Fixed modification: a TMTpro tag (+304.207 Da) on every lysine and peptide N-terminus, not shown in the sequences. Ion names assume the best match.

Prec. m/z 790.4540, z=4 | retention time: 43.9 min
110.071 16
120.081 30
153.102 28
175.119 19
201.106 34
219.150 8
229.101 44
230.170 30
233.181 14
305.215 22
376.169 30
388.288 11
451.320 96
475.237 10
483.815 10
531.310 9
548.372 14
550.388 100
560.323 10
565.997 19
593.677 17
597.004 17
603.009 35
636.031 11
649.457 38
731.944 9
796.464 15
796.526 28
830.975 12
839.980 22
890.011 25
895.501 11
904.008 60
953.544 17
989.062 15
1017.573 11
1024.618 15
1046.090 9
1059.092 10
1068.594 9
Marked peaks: y1 +K (451.320), y2 +V (550.388), y3 +V (649.457), y4 +F (796.526), y6 +PM (1024.618), b7^2 (731.944), b8^2 +E (796.464), b8^3 (531.310), b9^2 +S (839.980), b9^3 (560.323), b10^2 +Q (904.008), b10^3 (603.009), b11^2 +V (953.544), b11^3 (636.031), b12^2 +A (989.062), b13^2 +G (1017.573), b9-18^2 (830.975), b10-17^2 (895.501), b14-18^2 (1059.092), int(PM-28) (201.106), int(PM) (229.101), int(PMF) (376.169), int(PMFV) (475.237), H immonium (110.071), F immonium (120.081), tag ion (305.215)
Sequences that fit:
1. KRGHVFEESQVAGTPMFVVK | 99%
Molecular formula: C125[13C]21H235N31[15N]6O37S | Calculated mass: 3157.7892 Da | Explained intensity: 75% | Cleavages seen: 12 of 19 | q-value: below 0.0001 | Protein match: Elongation factor 2 (EEF2, P13639) | Protein positions: 766-785 | Observed mass: 3157.787 Da

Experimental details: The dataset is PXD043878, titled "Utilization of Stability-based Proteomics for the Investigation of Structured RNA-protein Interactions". Sample origin: Homo sapiens. The proteins underwent trypsin digestion. Setup: Orbitrap Exploris 480, HCD.